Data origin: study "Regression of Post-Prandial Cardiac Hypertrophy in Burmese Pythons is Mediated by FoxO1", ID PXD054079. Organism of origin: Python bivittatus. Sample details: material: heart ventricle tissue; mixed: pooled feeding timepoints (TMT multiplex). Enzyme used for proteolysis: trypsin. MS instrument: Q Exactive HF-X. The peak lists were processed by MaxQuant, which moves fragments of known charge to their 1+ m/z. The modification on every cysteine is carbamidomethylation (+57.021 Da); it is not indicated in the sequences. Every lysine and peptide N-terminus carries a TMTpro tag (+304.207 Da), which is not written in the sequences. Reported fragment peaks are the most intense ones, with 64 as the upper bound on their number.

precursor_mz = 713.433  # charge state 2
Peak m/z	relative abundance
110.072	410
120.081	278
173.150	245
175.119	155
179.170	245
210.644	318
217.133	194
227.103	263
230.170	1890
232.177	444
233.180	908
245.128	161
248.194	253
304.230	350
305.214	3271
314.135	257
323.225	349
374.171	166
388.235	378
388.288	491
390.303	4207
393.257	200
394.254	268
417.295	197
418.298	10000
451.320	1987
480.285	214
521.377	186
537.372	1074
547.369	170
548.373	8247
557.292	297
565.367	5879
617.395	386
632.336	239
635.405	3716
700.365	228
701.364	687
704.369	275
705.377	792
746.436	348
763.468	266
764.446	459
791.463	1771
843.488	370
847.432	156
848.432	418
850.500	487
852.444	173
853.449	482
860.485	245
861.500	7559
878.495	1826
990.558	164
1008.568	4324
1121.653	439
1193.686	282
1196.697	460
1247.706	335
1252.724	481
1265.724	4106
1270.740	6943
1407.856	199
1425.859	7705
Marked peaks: [(451.320, "y1 +K"), (548.373, "y2 +P"), (635.405, "y3 +S"), (764.446, "y4 +E"), (861.500, "y5 +P"), (1008.568, "y6 +F"), (418.298, "b1 +I"), (565.367, "b2 +F"), (791.463, "b4 +PE"), (878.495, "b5 +S"), (617.395, "y3-H2O"), (746.436, "y4-H2O"), (843.488, "y5-H2O"), (990.558, "y6-H2O"), (860.485, "b5-H2O"), (390.303, "a1"), (537.372, "a2"), (763.468, "a4"), (850.500, "a5"), (1425.859, "precursor"), (217.133, "internal-FP-CO"), (227.103, "internal-PE"), (245.128, "internal-FP"), (314.135, "internal-PES"), (374.171, "internal-FPE"), (120.081, "immonium F"), (305.214, "intact tag")]
Putative peptide: IFPESPK (99%)
Elemental formula: C55[13C]14H110N10[15N]4O17
Monoisotopic mass: 1424.8524 Da
Bonds covered: 6 of 6
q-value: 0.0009
Source protein: Mitochondrial coenzyme A transporter SLC25A42 (SLC25A42, A0A9F5IGT3)
Position in protein: 26-32
Protein's organism: Python bivittatus
Residues the ladder does not order: none